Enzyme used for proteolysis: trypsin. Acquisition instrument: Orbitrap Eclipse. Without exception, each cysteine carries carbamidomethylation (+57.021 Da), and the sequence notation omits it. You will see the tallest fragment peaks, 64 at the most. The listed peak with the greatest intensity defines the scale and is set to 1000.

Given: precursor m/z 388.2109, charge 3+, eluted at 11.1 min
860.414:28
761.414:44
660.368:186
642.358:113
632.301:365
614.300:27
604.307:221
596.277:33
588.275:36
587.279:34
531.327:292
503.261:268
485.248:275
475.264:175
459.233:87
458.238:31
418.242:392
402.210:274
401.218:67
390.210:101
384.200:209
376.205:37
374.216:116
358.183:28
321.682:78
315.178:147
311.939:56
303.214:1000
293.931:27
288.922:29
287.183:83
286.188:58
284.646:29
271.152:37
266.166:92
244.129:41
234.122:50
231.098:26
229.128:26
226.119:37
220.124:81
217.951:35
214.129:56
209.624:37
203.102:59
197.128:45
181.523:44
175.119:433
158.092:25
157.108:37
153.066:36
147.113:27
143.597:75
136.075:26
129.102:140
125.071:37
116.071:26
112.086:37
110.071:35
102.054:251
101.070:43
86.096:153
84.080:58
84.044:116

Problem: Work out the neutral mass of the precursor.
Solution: Neutral mass = 3 × (m/z − 1.00728) = 1161.611 Da.

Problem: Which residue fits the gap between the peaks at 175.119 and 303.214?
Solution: The residue matching the gap of 128.095 is lysine (K), residue mass 128.095.

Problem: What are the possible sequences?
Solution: RGTSTELDKR - confident

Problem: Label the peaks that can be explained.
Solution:
84.044 imm. E-H2O
84.080 imm. K-NH3
86.096 imm. L/I
102.054 imm. E
112.086 imm. R-NH3
143.597 y2-NH3(2+)
157.108 y1-H2O
158.092 b3(2+)
175.119 y1
203.102 TE-CO internal
209.624 y3(2+)
214.129 b2
231.098 TE internal
244.129 DK internal
266.166 y4(2+)
286.188 y2-NH3
287.183 a3
303.214 y2
315.178 b3
321.682 y5-H2O(2+)
374.216 a4
384.200 b4-H2O
401.218 y3-NH3
402.210 b4
418.242 y3
475.264 a5
485.248 b5-H2O
503.261 b5
531.327 y4
604.307 a6
632.301 b6
642.358 y5-H2O
660.368 y5
761.414 y6
860.414 b8

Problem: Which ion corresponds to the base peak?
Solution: The ion at m/z 303.214 is y2, corresponding to the last 2 residues (KR), charge 1+.